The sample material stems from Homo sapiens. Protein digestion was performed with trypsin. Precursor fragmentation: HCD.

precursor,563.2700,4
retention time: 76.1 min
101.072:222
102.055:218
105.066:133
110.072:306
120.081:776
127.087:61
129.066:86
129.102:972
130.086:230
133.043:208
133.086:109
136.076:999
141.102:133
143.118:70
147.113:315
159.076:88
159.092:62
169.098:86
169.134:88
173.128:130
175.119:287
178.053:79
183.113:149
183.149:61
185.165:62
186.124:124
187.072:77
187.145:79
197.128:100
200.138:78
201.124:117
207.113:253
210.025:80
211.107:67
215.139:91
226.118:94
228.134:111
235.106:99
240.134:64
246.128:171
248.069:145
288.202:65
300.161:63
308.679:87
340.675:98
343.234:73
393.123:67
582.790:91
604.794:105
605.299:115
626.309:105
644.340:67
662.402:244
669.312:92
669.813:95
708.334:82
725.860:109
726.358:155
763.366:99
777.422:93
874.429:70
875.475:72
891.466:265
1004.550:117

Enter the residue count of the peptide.
Residue count: 18.

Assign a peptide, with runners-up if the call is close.
- LKDM[Oxidation]GFQYSC[Carbamidomethyl]INDYRPVK (0.99)

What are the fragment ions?
imm Y	136.076
y1-H2O	129.102
imm F	120.081
y1	147.113
y7	891.466
y5	662.402
y1-NH3	130.086
imm Q	101.072
imm C(cam)	133.043
y8	1004.550
y10^2	626.309
y12-NH3^2	763.366
y6	777.422
y9^2	582.790
b6	708.334
y3	343.234
y7-NH3	874.429
b6-CH4SO	644.340

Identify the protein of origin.
ADP-ribosyl cyclase/cyclic ADP-ribose hydrolase 2 (BST1, Q10588), residues 250 to 267.

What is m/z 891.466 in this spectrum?
m/z 891.466 represents y7, namely the last 7 residues (NDYRPVK), charge 1+.

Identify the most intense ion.
The ion at m/z 136.076 is imm Y, corresponding to the immonium ion of tyrosine.